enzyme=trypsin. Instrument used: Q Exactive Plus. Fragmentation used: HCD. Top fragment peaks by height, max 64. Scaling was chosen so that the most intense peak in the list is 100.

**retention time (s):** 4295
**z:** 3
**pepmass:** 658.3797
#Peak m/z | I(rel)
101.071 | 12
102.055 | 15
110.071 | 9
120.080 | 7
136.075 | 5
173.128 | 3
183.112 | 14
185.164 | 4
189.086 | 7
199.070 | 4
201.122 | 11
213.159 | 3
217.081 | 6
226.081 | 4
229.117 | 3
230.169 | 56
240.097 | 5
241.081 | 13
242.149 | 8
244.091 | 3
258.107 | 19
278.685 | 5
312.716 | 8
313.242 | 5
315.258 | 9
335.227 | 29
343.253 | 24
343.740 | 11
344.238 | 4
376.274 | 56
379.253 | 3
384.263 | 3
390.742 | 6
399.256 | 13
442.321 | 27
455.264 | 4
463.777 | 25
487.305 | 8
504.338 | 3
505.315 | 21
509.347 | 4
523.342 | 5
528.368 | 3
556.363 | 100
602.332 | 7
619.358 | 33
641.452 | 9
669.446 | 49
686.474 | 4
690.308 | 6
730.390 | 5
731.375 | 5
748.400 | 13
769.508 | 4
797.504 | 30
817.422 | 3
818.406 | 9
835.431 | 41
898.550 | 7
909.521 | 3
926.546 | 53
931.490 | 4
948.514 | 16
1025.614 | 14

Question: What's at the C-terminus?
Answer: K (lysine).

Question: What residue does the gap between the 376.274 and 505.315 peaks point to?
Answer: Gap: 129.041 | Match: glutamate (E) | Residue mass: 129.043

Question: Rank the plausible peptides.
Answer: {"[TMT6plex]-IVNLQEVLSENEK[TMT6plex]": 0.99}

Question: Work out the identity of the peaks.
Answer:
m/z 376.274: y1 +K[TMT6plex]
m/z 505.315: y2 +E
m/z 619.358: y3 +N
m/z 748.400: y4 +E
m/z 835.431: y5 +S
m/z 948.514: y6 +L
m/z 343.253: b1 +[TMT6plex]-I
m/z 442.321: b2 +V
m/z 556.363: b3 +N
m/z 669.446: b4 +L
m/z 797.504: b5 +Q
m/z 926.546: b6 +E
m/z 1025.614: b7 +V
m/z 487.305: y2-18
m/z 602.332: y3-17
m/z 730.390: y4-18
m/z 731.375: y4-17
m/z 817.422: y5-18
m/z 818.406: y5-17
m/z 931.490: y6-17
m/z 909.521: b6-17
m/z 315.258: a1
m/z 528.368: a3
m/z 641.452: a4
m/z 769.508: a5
m/z 898.550: a6
m/z 173.128: internal LS-28
m/z 183.112: internal LS-18
m/z 185.164: internal VL-28
m/z 189.086: internal SE-28
m/z 199.070: internal SE-18
m/z 201.122: internal LS
m/z 213.159: internal VL
m/z 217.081: internal SE
m/z 226.081: internal EN-18
m/z 229.117: internal EV
m/z 240.097: internal QE-18
m/z 242.149: internal LQ
m/z 244.091: internal EN
m/z 258.107: internal QE
m/z 101.071: Q immonium
m/z 102.055: E immonium
m/z 230.169: cleaved tag

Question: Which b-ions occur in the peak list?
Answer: b1, b2, b3, b4, b5, b6 and b7.

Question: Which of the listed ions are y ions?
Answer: y1, y2, y3, y4, y5 and y6.

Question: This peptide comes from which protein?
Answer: Structural maintenance of chromosomes protein 2 (Smc2, Q8CG48), residues 260 to 272.